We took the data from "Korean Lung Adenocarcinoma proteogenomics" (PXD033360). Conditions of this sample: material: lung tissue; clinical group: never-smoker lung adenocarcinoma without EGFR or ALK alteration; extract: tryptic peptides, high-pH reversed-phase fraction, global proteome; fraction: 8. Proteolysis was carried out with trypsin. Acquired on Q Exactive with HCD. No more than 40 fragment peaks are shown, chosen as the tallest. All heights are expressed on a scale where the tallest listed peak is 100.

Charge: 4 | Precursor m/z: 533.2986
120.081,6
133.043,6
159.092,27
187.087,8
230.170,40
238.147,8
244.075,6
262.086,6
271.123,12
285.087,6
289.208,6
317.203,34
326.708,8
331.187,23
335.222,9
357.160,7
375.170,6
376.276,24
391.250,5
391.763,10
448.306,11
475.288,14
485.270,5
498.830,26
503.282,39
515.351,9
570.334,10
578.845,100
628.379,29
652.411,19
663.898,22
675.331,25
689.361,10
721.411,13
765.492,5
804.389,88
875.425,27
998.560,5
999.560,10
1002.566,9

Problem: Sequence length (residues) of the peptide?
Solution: It has 13 residues.

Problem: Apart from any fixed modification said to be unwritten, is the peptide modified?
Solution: Yes. Modification entry: a TMT 6/10/11-plex tag on the N-terminus, carbamidomethylation on C7 and a TMT 6/10/11-plex tag on K13.

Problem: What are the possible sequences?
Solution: {"(tmt)-SWWDAVC(cam)TLIHRK(tmt)": "near certain"}

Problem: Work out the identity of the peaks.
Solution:
imm. C(cam)	133.043
imm. W	159.092
intact tag	230.170
int C(cam)T-18	244.075
int C(cam)T	262.086
a(1)	289.208
b(1)	317.203
y(3)-17^2	326.708
y(3)^2	335.222
int C(cam)TL-18	357.160
int C(cam)TL	375.170
y(1)	376.276
y(4)^2	391.763
y(5)^2	448.306
a(2)	475.288
b(2)-18	485.270
y(6)^2	498.830
b(2)	503.282
y(2)-17	515.351
y(7)-17^2	570.334
y(7)^2	578.845
y(8)^2	628.379
y(3)-17	652.411
y(9)^2	663.898
b(3)	689.361
y(10)^2	721.411
y(4)-17	765.492
b(4)	804.389
b(5)	875.425

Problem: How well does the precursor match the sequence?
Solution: Theoretical m/z = 533.2975, thus error = +2.0 ppm.

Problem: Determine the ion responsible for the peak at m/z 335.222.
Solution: m/z 335.222 is due to y(3)^2, that is, the last 3 residues (HRK), charge 2+.

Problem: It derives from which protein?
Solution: RANBP2-like and GRIP domain-containing protein 1 (RGPD1, P0DJD0), residues 522 to 534 (other genes whose proteins hold it: 6).

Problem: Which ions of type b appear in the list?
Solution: b1, b2, b3, b4 and b5.